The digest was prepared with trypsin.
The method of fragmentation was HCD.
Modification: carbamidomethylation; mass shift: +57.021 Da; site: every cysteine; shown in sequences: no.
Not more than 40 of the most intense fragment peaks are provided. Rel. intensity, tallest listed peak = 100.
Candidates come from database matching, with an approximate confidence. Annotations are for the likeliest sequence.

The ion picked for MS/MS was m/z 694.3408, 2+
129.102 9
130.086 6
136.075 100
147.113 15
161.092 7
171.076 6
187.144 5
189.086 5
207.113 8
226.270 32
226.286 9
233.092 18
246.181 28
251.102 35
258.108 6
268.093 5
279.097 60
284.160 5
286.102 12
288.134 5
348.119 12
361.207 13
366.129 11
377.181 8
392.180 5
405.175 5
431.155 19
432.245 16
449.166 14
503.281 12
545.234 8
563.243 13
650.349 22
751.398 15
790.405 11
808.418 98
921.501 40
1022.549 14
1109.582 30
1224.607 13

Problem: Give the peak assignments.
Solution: {"y1 +K": 147.11, "y2 +V": 246.18, "y3 +D": 361.21, "y4 +A": 432.25, "y5 +A": 503.28, "y6 +F": 650.35, "y7 +T": 751.40, "y8 +G": 808.42, "y9 +L": 921.50, "y10 +T": 1022.55, "y11 +S": 1109.58, "y12 +D": 1224.61, "b2 +YD": 279.10, "b3 +S": 366.13, "y1-H2O": 129.10, "y1-NH3": 130.09, "y8-H2O": 790.41, "b3-H2O": 348.12, "b4-H2O": 449.17, "a2": 251.10, "int(ST-CO)": 161.09, "int(ST-H2O)": 171.08, "int(ST)": 189.09, "int(AAD)": 258.11, "int(GTFA)": 377.18, "int(FAAD)": 405.18, "imm. Y": 136.08}

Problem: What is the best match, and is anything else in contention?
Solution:
1. YDSTLGTFAADVK [confident, 99%]

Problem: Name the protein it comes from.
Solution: Glyceraldehyde-3-phosphate dehydrogenase A, chloroplastic (GAPA, P50362, Chlamydomonas reinhardtii), residues 84 to 96.

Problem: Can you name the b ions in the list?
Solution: b2 and b3.

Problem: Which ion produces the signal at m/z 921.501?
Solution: m/z 921.501 corresponds to y9, i.e. the last 9 residues (LGTFAADVK), charge 1+.